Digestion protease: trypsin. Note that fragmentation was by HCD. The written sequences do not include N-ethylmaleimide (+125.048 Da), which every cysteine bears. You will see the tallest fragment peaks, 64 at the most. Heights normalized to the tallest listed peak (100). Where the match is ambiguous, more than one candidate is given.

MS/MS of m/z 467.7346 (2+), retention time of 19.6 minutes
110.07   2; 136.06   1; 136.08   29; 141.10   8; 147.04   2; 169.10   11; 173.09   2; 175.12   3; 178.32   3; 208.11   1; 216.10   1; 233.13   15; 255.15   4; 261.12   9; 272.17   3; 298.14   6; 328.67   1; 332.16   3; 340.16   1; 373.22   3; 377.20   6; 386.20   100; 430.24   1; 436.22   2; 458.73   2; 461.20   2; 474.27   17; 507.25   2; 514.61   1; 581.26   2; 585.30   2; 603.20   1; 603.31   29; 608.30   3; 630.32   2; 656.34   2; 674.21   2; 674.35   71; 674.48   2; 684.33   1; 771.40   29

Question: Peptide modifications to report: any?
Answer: No, none to report.

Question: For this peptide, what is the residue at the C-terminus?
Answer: Arginine (R).

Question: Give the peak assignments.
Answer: 175.12 = y1, 272.17 = y2, 373.22 = y3, 474.27 = y4, 603.31 = y5, 674.35 = y6, 771.40 = y7, 386.20 = y7²⁺, 261.12 = b2, 332.16 = b3, 461.20 = b4, 255.15 = y2-NH3, 585.30 = y5-H2O, 656.34 = y6-H2O, 328.67 = y6-H2O²⁺, 377.20 = y7-H2O²⁺, 233.13 = a2, 458.73 = precursor-H2O²⁺, 141.10 = int(PA-CO), 169.10 = int(PA), 298.14 = int(PAE), 136.08 = immonium Y

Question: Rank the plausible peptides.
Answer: YPAETTPR (almost certain, 99%)

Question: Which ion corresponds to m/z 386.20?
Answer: m/z 386.20 represents y7²⁺, namely the last 7 residues (PAETTPR), charge 2+.

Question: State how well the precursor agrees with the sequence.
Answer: From the calculated m/z, 467.7351, an error of -1.0 ppm follows.

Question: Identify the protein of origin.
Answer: Nonsense-mediated mRNA decay protein (Rt10032_c02g0863, A0A511KA65, Rhodotorula toruloides), residues 456 to 463; number of other genes with the same peptide: 2.

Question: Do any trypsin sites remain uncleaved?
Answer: No site was missed.